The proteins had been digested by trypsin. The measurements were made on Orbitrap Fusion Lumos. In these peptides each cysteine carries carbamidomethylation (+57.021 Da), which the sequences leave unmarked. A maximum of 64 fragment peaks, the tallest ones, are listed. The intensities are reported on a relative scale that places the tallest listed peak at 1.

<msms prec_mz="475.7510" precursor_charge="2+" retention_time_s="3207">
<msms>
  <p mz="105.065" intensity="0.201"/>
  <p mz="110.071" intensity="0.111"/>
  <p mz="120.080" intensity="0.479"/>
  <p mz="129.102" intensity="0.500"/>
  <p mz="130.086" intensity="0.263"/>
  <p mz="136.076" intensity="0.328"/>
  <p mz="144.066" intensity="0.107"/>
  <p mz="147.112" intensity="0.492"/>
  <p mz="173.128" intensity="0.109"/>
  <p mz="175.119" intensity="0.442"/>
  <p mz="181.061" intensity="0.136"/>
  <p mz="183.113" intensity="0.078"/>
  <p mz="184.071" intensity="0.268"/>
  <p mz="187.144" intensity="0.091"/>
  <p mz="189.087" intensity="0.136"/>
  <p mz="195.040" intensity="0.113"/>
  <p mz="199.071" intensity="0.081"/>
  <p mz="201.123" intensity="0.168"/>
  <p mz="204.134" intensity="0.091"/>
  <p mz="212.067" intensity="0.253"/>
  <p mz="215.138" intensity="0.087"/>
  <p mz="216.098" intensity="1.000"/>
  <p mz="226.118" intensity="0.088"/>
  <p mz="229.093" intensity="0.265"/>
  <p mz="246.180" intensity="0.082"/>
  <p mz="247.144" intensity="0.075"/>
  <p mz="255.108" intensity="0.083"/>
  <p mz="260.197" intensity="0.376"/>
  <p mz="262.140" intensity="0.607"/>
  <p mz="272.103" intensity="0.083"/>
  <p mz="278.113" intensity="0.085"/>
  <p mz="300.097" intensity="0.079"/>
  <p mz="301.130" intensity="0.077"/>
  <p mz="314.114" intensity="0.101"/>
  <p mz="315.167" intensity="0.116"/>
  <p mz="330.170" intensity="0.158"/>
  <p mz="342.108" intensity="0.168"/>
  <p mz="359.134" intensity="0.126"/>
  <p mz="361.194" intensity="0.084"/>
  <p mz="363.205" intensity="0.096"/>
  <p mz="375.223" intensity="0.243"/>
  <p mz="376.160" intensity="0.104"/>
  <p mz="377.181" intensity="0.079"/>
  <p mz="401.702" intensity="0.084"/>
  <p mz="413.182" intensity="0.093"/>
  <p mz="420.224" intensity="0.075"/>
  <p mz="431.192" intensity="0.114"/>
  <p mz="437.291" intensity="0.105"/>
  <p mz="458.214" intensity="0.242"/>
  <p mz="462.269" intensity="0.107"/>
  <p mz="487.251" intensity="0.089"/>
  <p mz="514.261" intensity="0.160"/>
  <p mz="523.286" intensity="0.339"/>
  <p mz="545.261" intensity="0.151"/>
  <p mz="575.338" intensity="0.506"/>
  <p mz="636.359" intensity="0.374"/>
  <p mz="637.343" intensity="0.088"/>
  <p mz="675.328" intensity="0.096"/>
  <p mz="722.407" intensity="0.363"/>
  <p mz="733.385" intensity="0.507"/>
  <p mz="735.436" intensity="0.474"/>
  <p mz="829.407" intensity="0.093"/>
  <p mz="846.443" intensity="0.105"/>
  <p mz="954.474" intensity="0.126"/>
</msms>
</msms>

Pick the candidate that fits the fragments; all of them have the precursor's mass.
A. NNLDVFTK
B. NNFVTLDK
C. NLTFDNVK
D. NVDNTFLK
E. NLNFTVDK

B, i.e. NNFVTLDK. In terms of matched b and y ions, the counts are 3 for A, 7 for B, 2 for C, 2 for D and 2 for E.

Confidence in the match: 99%
Fragment assignments:
ion	m/z
y1	147.112
y2	262.140
y3	375.223
y5	575.338
y6	722.407
b2	229.093
b3	376.160
y1-H2O	129.102
y1-NH3	130.086
b2-NH3	212.067
b3-NH3	359.134
imm. F	120.080